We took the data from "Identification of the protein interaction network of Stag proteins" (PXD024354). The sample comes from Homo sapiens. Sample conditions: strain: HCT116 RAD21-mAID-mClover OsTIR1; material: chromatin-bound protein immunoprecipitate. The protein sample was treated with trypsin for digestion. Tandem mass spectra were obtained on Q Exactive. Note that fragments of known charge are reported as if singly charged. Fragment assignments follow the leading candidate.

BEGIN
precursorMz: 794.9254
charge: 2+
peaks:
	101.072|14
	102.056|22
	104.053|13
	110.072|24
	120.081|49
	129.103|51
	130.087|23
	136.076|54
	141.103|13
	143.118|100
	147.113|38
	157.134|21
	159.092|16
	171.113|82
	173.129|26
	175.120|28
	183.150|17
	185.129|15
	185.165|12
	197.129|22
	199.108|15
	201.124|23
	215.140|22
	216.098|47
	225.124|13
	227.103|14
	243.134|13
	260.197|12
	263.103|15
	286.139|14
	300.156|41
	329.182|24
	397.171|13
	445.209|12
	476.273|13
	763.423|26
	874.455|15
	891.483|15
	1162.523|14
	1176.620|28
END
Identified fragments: 101.072: immonium Q; 102.056: immonium E; 129.103: y1-18; 130.087: y1-17; 143.118: a2; 147.113: y1; 171.113: b2; 260.197: y2; 286.139: internal LGD; 300.156: b3; 329.182: internal IQS; 476.273: y4; 763.423: y7; 874.455: y8-17; 891.483: y8; 1176.620: y11
Match: GIELGDIQSSIESIK
Confidence: almost certain
Modified residues: none | Monoisotopic mass: 1587.8356 Da | Intensity explained: 50% | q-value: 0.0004 | Source protein: Oxysterol-binding protein-related protein 8 (OSBPL8, Q9BZF1) | Taxon: Homo sapiens | Precursor neutral mass: 1587.836 Da